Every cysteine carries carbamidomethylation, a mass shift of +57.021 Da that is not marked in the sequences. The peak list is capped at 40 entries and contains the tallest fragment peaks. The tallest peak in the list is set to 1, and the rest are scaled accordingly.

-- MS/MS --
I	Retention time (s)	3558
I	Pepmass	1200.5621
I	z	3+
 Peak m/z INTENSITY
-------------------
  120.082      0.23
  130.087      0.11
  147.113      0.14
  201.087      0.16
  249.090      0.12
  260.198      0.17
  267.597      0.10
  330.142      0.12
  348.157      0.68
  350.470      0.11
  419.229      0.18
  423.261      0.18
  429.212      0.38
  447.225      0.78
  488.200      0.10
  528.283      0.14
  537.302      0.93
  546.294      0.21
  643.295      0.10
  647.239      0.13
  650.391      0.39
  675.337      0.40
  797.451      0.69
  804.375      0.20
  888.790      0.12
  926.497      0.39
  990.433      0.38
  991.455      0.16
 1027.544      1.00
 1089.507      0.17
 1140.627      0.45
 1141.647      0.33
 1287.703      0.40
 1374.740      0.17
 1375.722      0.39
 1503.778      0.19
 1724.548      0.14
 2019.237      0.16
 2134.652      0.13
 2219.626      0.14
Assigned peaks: 147.113 (y1+) | 260.198 (y2+) | 423.261 (y3+) | 537.302 (y4+) | 650.391 (y5+) | 797.451 (y6+) | 926.497 (y7+) | 1027.544 (y8+) | 1140.627 (y9+) | 1287.703 (y10+) | 1374.740 (y11+) | 201.087 (b2+) | 348.157 (b3+) | 447.225 (b4+) | 546.294 (b5+) | 675.337 (b6+) | 804.375 (b7+) | 990.433 (b9+) | 1089.507 (b10+) | 130.087 (y1-NH3+) | 330.142 (b3-H2O+) | 429.212 (b4-H2O+) | 528.283 (b5-H2O+) | 419.229 (a4+) | 249.090 (internal TM[Oxidation]) | 488.200 (internal TEEQ) | 120.082 (immonium F)
Candidate sequences:
- EAFVVEEEGVGETM[Oxidation]TEEQSQSFLTEFINYIK (0.99)
Modified residues: oxidation on M14
Formula: C159H239N35O58S
Bonds covered: 19 of 30
Protein: DDRGK domain-containing protein 1 (DDRGK1, Q96HY6)
Measured neutral mass: 3598.664 Da

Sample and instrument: The biological material was derived from Homo sapiens. Protease used: trypsin. Fragmentation technique: HCD.